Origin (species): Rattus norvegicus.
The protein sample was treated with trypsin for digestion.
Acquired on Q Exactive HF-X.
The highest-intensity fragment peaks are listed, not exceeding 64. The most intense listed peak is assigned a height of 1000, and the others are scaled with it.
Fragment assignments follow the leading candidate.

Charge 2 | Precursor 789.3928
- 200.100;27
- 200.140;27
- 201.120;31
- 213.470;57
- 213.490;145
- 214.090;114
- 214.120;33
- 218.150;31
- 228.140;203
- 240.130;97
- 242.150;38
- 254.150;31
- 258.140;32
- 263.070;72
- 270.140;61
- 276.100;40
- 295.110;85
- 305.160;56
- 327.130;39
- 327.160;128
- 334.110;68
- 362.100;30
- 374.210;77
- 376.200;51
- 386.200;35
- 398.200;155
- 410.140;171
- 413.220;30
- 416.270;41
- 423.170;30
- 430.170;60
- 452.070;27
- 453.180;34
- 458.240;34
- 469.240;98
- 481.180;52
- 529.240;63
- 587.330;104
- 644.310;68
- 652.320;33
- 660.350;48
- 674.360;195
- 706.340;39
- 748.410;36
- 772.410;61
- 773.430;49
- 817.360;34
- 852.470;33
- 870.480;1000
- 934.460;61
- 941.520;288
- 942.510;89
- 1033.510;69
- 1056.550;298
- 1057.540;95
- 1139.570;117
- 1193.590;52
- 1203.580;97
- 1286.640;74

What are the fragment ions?
y4 = 374.210, y7 = 587.330, y8 = 674.360, y9 = 773.430, y10 = 870.480, y11 = 941.520, y12 = 1056.550, y13 = 1203.580, y10-H2O = 852.470, b5-CH4SO = 458.240, b7-CH4SO = 644.310, a3 = 200.140, internal GGV = 214.120, internal M(ox)D = 263.070, internal FM(ox) = 295.110, internal M(ox)DA = 334.110, internal FM(ox)D = 410.140, internal FM(ox)DA = 481.180

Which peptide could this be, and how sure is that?
GAVFM(ox)DAPVSGGVGAAR
Estimated probability: 99%